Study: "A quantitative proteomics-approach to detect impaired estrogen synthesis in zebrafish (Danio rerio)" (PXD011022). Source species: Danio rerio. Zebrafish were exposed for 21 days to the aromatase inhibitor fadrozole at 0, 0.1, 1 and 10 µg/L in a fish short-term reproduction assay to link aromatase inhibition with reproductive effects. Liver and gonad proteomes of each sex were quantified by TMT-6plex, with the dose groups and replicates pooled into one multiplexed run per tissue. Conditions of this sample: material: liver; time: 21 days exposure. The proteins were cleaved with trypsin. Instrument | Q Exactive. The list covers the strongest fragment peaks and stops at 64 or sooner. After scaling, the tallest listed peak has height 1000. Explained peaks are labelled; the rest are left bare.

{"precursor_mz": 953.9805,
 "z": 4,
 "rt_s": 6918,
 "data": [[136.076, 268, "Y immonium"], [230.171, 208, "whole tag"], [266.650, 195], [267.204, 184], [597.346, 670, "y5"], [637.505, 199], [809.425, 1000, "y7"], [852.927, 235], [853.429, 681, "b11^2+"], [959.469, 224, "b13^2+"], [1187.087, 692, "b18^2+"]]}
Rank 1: (tmt)-FFAGTMSMDMK(tmt)PDVVDAALYNLQPDHSVVR
How sure: tentative, 60%